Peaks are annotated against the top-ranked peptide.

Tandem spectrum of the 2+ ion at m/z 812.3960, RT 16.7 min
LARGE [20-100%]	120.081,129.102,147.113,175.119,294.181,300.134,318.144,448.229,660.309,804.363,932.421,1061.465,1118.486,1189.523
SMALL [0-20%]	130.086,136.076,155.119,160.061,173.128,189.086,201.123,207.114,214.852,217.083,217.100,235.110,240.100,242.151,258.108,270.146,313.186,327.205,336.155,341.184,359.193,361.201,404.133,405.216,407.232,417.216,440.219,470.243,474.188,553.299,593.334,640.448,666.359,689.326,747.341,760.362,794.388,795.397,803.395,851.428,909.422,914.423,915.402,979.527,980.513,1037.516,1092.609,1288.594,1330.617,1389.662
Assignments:
m/z 147.113: y1 +K
m/z 294.181: y2 +F
m/z 593.334: y5 +GIE
m/z 851.428: y7 +EE
m/z 1037.516: y8 +K(+58.01)
m/z 217.083: b2 +SE
m/z 474.188: b4 +EQ
m/z 1330.617: b11
m/z 129.102: y1-H2O
m/z 130.086: y1-NH3
m/z 405.216: y3-H2O
m/z 417.216: y7-H2O^2
m/z 1389.662: y11-H2O
m/z 760.362: y12-NH3^2
m/z 189.086: a2
m/z 803.395: p-H2O^2
m/z 120.081: immonium F
Proposed sequence: SEEQLK(+58.01)EEGIEFK (favoured, 65%)

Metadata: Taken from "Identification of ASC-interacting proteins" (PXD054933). The biological source of the sample is Mus musculus. Recorded for this sample: material: bone marrow-derived macrophages; genotype: Asc knockout; treatment: LPS plus ATP; dose: LPS 500 ng/mL, ATP 5 mM; extract: anti-ASC immunoprecipitation. The enzyme used for digestion was trypsin. Peptides were fragmented with HCD and the spectra were recorded on Q Exactive HF.